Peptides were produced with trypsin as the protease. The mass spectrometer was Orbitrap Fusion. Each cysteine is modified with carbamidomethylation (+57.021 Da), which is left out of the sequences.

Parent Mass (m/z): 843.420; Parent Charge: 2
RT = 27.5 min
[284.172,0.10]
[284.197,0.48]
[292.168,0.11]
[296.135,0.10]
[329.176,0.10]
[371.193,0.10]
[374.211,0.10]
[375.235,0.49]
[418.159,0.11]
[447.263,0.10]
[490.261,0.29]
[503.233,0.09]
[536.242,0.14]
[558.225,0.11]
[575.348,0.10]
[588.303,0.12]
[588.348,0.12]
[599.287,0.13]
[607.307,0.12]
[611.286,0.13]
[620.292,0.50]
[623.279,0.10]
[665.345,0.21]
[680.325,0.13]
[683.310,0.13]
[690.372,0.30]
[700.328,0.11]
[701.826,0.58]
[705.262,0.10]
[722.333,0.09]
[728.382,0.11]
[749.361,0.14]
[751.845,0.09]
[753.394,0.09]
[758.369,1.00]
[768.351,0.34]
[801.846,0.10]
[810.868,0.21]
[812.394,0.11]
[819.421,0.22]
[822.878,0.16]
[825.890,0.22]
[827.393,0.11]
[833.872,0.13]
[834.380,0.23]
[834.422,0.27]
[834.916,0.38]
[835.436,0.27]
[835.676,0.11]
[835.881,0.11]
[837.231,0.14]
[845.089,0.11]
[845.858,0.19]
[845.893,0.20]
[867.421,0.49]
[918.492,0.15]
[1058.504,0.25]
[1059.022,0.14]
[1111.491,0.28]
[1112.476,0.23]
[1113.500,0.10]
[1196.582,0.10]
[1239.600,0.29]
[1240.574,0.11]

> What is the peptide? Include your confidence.
GLLYKDEVYDDSIR
Estimated confidence: 99%

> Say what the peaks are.
284.197  b3
292.168  internal YK
375.235  y3
447.263  b4
490.261  y4
611.286  y10-H2O(2+)
620.292  y10(2+)
701.826  y11(2+)
749.361  y12-H2O(2+)
758.369  y12(2+)
768.351  y6
819.421  b7
834.422  prec-H2O(2+)
834.916  prec-NH3(2+)
867.421  y7
918.492  b8
1111.491  y9
1196.582  b10